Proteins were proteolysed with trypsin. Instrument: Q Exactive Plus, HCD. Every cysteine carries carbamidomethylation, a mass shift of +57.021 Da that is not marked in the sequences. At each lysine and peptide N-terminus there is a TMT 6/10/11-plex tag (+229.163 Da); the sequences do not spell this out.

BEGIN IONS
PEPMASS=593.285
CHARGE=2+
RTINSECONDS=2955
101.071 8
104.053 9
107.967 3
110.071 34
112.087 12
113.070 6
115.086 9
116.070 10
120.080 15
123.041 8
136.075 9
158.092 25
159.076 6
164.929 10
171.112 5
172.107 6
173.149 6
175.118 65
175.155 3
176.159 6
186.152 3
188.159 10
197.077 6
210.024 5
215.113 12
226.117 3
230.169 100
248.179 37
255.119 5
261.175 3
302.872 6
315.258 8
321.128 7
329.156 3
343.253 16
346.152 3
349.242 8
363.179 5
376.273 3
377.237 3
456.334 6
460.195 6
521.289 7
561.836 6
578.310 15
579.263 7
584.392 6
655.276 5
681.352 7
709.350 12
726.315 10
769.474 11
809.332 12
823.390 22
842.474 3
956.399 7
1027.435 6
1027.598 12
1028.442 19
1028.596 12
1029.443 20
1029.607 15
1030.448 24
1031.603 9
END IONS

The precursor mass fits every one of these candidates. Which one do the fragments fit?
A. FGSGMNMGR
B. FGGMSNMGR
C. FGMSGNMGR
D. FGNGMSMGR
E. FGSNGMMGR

FGSGMNMGR, listed as A. The number of matched b and y ions is 8 for A, 6 for B, 6 for C, 5 for D and 6 for E.

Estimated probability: 99%
Assigned peaks: 175.118 y1; 363.179 y3; 809.332 y8; 377.237 b1; 521.289 b3; 578.310 b4; 709.350 b5; 823.390 b6; 158.092 y1-NH3; 215.113 y2-NH3; 346.152 y3-NH3; 460.195 y4-NH3; 349.242 a1; 681.352 a5; 104.053 imm. M; 112.087 imm. R-NH3; 120.080 imm. F; 230.169 cleaved tag